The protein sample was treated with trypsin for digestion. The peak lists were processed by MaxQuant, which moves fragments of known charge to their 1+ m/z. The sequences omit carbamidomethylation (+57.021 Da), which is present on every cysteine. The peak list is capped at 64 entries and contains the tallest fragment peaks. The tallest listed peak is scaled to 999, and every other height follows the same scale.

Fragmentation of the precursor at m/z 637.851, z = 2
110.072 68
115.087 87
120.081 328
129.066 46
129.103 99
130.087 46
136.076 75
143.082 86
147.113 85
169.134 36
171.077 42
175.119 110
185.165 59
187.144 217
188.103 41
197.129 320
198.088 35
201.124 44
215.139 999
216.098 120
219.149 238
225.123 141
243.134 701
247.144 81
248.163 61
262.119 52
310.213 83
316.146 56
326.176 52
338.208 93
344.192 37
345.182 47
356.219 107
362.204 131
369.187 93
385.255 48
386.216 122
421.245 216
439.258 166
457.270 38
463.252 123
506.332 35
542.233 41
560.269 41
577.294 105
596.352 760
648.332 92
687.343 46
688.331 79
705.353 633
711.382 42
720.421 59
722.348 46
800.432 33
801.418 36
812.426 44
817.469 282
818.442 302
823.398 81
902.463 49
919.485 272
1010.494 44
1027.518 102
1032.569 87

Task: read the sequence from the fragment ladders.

Precursor at m/z 637.851 and 2+, hence neutral mass 1273.687 Da.

y series, C-terminal end first, starting from the mass of water plus a proton (19.018):
y1 147.113: +128.095 = K
y2 248.163: +101.050 = T
y3 362.204: +114.041 = N
y4 463.252: +101.048 = T
y5 577.294: +114.042 = N
y6 648.332: +71.038 = A
y7 705.353: +57.021 = G
y8 818.442: +113.089 = L/I
y9 919.485: +101.043 = T
y10 1032.569: +113.084 = L/I
Spacing between the final y ion and MH+: 242.13 = a gap consistent with E + L/I, or K + N

b ions, from the N-terminus, starting at a proton (1.007):
b2 243.134: +242.127 = a gap consistent with E + L/I, or K + N
b3 356.219: +113.085 = L/I
b4 457.270: +101.051 = T

Sequence with mass gaps: [242.127 Da]LTLGANTNTK. Mass does not tell L from I, so L stands for either.

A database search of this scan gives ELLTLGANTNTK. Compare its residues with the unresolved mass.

242.127 Da is EL, whose residues add up to 242.127.
The peptide's calculated mass is 1273.688 Da.

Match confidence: secure, 99%
What each peak is: y1 = 147.113, y2 = 248.163, y3 = 362.204, y4 = 463.252, y5 = 577.294, y6 = 648.332, y7 = 705.353, y8 = 818.442, y9 = 919.485, y10 = 1032.569, b2 = 243.134, b3 = 356.219, b4 = 457.270, y1-H2O = 129.103, y1-NH3 = 130.087, y3-H2O = 344.192, y5-NH3 = 560.269, y7-H2O = 687.343, y7-NH3 = 688.331, y8-H2O = 800.432, y8-NH3 = 801.418, y9-NH3 = 902.463, b2-H2O = 225.123, b3-H2O = 338.208, b4-H2O = 439.258, a2 = 215.139, internal GA = 129.066, internal NT-CO = 188.103, internal NT-H2O = 198.088, internal NT = 216.098